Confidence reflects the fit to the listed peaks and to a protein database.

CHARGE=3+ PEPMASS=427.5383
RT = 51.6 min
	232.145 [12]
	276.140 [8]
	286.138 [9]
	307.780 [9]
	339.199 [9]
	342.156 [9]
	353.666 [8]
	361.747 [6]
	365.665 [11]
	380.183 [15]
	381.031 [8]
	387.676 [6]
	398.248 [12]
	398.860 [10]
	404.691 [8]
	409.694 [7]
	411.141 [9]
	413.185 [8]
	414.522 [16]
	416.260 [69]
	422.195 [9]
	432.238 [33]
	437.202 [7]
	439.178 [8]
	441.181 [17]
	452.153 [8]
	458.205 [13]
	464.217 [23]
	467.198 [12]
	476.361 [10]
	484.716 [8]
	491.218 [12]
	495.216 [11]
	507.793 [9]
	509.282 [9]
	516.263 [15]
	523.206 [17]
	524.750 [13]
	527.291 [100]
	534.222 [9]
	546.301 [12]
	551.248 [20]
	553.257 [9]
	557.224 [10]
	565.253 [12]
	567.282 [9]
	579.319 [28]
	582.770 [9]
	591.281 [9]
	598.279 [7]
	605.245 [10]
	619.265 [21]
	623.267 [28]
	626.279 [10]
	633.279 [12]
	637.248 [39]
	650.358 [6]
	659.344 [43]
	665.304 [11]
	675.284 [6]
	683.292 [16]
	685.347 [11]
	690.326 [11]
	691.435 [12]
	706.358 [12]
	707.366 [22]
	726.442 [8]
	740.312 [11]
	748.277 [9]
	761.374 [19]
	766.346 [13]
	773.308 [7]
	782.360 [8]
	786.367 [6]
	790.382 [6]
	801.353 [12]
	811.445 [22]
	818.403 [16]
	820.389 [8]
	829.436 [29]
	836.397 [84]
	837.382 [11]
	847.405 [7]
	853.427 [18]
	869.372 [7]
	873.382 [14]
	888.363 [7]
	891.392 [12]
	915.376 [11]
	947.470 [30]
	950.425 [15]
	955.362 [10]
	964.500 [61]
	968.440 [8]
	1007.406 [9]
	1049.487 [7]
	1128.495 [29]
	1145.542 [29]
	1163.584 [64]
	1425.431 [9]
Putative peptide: VNVDAVGGEALGR + an aluminium ion in place of three protons (+23.958 Da) (site open)
Est. probability: 0.90
From protein: Hemoglobin subunit delta (HBD, P02042) | Position in protein: 19-31 | Protein's organism: Homo sapiens | Precursor neutral mass: 1279.593 Da
Fragment ions:
232.145 → y2
342.156 → y7^2
398.248 → y4-H2O
416.260 → y4
484.716 → y10^2
551.248 → y5-H2O
582.770 → y12-NH3^2
591.281 → y12^2
626.279 → y6
665.304 → y7-H2O
683.292 → y7
782.360 → y8
836.397 → y9-NH3
853.427 → y9
950.425 → y10-H2O
968.440 → y10
1049.487 → b11

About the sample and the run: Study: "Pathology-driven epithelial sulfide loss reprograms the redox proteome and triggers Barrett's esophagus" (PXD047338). The sample was obtained from Homo sapiens. Conditions of this sample: material: esophageal biopsy. Digestion was done with trypsin. The mass spectrometer used for acquisition was timsTOF Pro 2.